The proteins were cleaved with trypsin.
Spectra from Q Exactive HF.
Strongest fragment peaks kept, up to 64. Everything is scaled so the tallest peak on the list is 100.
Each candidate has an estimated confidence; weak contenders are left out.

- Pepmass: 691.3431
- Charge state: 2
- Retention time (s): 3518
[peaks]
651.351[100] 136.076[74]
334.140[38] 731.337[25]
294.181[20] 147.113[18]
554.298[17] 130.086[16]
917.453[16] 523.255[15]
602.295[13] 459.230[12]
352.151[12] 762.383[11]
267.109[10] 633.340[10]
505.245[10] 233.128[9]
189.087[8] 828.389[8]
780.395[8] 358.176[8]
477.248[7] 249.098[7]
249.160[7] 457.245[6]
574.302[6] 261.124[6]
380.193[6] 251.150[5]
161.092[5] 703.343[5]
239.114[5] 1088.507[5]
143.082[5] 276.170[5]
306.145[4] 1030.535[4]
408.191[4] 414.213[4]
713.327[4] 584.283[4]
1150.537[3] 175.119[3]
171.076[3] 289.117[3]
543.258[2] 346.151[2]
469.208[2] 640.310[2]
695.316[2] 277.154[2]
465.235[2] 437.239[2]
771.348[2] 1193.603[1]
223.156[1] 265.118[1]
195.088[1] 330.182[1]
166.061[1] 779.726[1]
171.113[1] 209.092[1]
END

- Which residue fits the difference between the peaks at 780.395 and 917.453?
  The spacing comes out at 137.058. That corresponds to histidine (H), residue mass 137.059.

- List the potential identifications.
  STYIHEPPYFK
Assignment confidence: 0.99

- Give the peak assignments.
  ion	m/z
y1 +K	147.113
y2 +F	294.181
y3 +Y	457.245
y4 +P	554.298
y5 +P	651.351
y6 +E	780.395
y7 +H	917.453
y7^2+	459.230
y8 +I	1030.535
y9 +Y	1193.603
b2 +ST	189.087
b3 +Y	352.151
b4 +I	465.235
b5 +H	602.295
b6 +E	731.337
b7 +P	828.389
b9 +PY	1088.507
y1-17	130.086
y2-18	276.170
y2-17	277.154
y6-18	762.383
b2-18	171.076
b3-18	334.140
b5-18	584.283
b6-18	713.327
a2	161.092
a4	437.239
a5	574.302
a6	703.343
int IH-28	223.156
int PY-28	233.128
int HE-28	239.114
int HE-18	249.098
int IH	251.150
int PY	261.124
int TY	265.118
int HE	267.109
int PPY	358.176
int IHE	380.193
int PYF	408.191
int YIH	414.213
int IHEP	477.248
int PPYF	505.245
int YIHE	543.258
imm Y	136.076

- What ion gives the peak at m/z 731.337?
  The ion observed at m/z 731.337 is b6. It represents the first 6 residues (STYIHE), charge 1+.